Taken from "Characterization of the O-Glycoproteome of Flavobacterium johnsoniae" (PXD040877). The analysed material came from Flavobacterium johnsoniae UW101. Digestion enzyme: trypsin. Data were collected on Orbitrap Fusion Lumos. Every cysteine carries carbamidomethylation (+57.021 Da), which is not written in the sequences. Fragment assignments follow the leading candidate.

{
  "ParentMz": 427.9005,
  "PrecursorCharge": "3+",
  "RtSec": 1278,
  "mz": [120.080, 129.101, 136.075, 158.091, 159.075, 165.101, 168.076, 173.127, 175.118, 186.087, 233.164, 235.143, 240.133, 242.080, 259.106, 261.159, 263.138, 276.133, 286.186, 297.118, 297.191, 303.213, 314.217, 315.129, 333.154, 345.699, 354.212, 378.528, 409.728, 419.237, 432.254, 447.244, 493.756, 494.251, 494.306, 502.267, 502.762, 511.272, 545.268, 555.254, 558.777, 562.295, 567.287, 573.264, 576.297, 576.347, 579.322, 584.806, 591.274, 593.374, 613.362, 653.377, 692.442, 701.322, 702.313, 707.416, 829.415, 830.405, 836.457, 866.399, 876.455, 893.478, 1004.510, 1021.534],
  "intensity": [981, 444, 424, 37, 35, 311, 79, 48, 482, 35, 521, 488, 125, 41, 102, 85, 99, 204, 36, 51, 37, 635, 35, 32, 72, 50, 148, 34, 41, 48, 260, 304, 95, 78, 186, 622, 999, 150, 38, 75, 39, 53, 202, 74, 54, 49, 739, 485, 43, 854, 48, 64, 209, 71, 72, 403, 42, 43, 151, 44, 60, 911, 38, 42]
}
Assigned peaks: 175.118 [y1 +R], 303.213 [y2 +K], 432.254 [y3 +E], 579.322 [y4 +F], 707.416 [y5 +K], 354.212 [y5++], 836.457 [y6 +E], 893.478 [y7 +G], 447.244 [y7++], 1021.534 [y8 +Q], 511.272 [y8++], 584.806 [y9++ +F], 261.159 [b2 +IF], 158.091 [y1-NH3], 286.186 [y2-NH3], 562.295 [y4-NH3], 345.699 [y5-NH3++], 409.728 [y6-H2O++], 876.455 [y7-NH3], 1004.510 [y8-NH3], 502.267 [y8-H2O++], 502.762 [y8-NH3++], 576.297 [y9-NH3++], 233.164 [a2], 186.087 [internal QG], 276.133 [internal FQ], 297.118 [internal QGE-H2O], 315.129 [internal QGE], 333.154 [internal FQG], 120.080 [imm. F]
Candidates, best first:
1. IFQGEKFEKR: firm
PTMs: none
Monoisotopic mass: 1280.6877 Da
Mass error: -6.3 ppm
Explained intensity: 65%
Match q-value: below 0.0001
Protein: 3-oxoacid CoA-transferase, A subunit (Fjoh_0888, A5FLJ7)
Position in protein: 214-223
Species: Flavobacterium johnsoniae
Neutral mass: 1280.680 Da